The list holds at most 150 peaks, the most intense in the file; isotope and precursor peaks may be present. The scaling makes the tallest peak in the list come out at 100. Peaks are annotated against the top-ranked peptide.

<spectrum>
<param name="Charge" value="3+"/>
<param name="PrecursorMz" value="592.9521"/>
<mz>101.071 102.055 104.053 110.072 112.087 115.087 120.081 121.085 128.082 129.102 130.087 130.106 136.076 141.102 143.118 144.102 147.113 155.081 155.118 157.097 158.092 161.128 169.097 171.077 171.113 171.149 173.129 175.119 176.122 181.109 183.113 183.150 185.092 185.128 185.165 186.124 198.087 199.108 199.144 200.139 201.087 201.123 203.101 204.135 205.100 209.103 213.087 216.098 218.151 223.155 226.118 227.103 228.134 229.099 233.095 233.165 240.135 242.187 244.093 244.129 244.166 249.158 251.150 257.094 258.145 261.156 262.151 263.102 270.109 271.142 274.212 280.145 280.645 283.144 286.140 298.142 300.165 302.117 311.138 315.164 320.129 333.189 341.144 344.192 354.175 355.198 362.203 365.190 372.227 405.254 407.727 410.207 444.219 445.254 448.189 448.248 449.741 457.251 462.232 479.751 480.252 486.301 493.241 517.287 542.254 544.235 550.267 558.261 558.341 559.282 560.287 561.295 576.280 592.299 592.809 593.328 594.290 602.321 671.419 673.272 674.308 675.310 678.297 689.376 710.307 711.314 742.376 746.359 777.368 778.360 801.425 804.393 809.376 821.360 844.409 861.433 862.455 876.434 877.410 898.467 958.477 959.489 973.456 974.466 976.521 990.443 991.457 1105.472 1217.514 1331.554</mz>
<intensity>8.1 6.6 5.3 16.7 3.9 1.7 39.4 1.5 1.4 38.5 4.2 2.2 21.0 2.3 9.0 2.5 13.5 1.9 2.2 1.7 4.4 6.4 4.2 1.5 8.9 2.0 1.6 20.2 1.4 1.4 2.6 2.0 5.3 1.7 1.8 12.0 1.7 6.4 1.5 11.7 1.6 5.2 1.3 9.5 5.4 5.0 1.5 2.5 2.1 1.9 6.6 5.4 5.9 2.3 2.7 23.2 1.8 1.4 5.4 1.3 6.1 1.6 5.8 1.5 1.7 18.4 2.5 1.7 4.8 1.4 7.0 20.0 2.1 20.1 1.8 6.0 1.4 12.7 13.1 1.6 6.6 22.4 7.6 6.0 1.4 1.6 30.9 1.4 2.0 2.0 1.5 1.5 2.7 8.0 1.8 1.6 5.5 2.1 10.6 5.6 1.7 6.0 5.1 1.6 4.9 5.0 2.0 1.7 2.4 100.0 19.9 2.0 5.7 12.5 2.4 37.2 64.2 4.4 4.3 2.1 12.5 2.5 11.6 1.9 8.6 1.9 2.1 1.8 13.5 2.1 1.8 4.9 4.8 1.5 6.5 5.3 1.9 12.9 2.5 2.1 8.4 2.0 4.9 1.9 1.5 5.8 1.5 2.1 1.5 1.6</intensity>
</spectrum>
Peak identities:
* 175.12 = y1
* 262.15 = y2
* 333.19 = y3
* 462.23 = y4
* 559.28 = y5
* 280.15 = y5++
* 674.31 = y6
* 844.41 = y8
* 973.46 = y9
* 1217.51 = y11
* 1331.55 = y12
* 261.16 = b2
* 804.39 = b7
* 990.44 = b9
* 158.09 = y1-NH3
* 444.22 = y4-H2O
* 542.25 = y5-NH3
* 271.14 = y5-H2O++
* 300.17 = b3-H2O
* 233.17 = a2
* 286.14 = int. GLD
* 102.06 = immonium E
* 112.09 = immonium R-NH3
* 120.08 = immonium F
* 121.09 = immonium F iso1
* 176.12 = y1 iso1
* 280.65 = y5++ iso1
* 560.29 = y5 iso1
* 561.30 = y5 iso2
* 675.31 = y6 iso1
* 974.47 = y9 iso1
Best candidate: IFGKNEDEGLDPEASR 99%
Modified residues: none
Intensity explained: 34%
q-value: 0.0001
Protein match: 5-oxoprolinase (NCU04569, V5INS7)
Species: Neurospora crassa
Residues whose order the peaks leave open: I1-F2, G3-K4, E6-D7

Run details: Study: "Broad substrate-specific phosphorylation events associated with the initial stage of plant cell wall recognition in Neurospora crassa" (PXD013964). Organism(s): Neurospora crassa. Experimental condition: strain: FGSC 2489; genotype: wild type; medium: Vogel's salts, pre-grown on 2% sucrose; treatment: glucomannodextrins; dose: 2 mM; time: 2 minute. The sample was digested using trypsin. The experiment used Q Exactive as its mass spectrometer.